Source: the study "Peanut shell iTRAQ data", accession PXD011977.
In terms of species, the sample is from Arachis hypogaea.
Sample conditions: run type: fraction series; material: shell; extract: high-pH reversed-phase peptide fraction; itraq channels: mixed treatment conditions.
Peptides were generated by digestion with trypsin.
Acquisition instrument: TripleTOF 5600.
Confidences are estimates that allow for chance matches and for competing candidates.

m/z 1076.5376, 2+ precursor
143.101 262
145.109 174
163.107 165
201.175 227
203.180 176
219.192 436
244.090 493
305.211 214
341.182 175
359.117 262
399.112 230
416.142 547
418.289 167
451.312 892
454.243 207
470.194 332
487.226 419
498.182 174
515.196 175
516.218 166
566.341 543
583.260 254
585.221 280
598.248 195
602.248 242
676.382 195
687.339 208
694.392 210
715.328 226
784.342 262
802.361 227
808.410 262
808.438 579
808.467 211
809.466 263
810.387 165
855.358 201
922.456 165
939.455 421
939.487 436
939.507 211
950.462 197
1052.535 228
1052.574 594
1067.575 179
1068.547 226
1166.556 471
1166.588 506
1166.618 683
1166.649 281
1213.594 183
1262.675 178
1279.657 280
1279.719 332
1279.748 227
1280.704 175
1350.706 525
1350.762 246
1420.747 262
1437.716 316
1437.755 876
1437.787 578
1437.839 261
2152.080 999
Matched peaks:
b2: 244.090
intact tag: 305.211
b3: 359.117
b4-NH3: 399.112
b4: 416.142
y1: 451.312
int(LMNQ): 487.226
b5-NH3: 498.182
b5: 515.196
y2: 566.341
b6-NH3: 585.221
b6: 602.248
y3-H2O: 676.382
y3: 694.392
b7: 715.328
b8-H2O: 784.342
b8: 802.361
y4: 808.438
b9-H2O: 855.358
y5-NH3: 922.456
y5: 939.487
y6: 1052.574
parent-H2O(2+): 1067.575
y7: 1166.618
b12: 1213.594
y8-NH3: 1262.675
y8: 1279.719
y8 M+1: 1280.704
y9: 1350.762
y10-NH3: 1420.747
y10: 1437.755
parent: 2152.080
What it could be:
1) NEDGVSLSALNLMNQDK(itraq8) (99%)
Modifications: an iTRAQ 8-plex tag on K17; Formula: C82[13C]7H150N25[15N]O33S; Intensity explained: 57%; Bonds covered: 15 of 16; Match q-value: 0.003; Observed mass: 2151.061 Da; Residues the ladder does not order: N1-E2